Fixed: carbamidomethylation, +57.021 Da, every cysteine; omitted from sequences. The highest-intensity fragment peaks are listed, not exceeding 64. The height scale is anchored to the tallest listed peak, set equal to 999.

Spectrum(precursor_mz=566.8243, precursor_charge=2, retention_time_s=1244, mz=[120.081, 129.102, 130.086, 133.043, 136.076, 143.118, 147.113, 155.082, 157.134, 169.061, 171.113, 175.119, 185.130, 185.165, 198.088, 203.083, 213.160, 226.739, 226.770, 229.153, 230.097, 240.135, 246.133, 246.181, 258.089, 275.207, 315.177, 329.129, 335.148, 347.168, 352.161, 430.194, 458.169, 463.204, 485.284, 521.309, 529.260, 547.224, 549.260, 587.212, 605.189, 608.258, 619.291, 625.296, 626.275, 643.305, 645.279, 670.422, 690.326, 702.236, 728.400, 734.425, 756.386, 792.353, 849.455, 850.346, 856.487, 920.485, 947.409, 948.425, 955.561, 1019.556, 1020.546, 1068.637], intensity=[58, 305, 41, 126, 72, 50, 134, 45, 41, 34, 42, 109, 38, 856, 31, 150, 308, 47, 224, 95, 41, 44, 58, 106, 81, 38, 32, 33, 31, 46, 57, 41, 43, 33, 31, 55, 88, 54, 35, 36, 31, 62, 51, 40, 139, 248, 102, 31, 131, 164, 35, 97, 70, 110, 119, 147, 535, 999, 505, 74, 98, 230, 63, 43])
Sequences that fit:
1) IVADNVM(ox)VKK (99%)
Calculated monoisotopic mass: 1131.6322 Da
Mass error: +1.6 ppm
Bond coverage: 7 of 9
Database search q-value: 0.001
Peptide ends: one end was not made by the enzyme
Annotation:
ion	m/z
y8+	920.485
a2+	185.165
y8-CH4SO+	856.487
b2+	213.160
y1-H2O+	129.102
y9+	1019.556
y1+	147.113
y7+	849.455
y9-CH4SO+	955.561
y6+	734.425
y4+	521.309
y1-NH3+	130.086
y2+	275.207
y6-CH4SO+	670.422

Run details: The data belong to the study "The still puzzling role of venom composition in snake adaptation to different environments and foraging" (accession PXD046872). The sample: material: venom (pooled per species); extract: in-solution tryptic digest (FASP); setting: wild-caught, Amazon rainforest. The protein sample was treated with trypsin for digestion. MS/MS acquired on Orbitrap Exploris 480.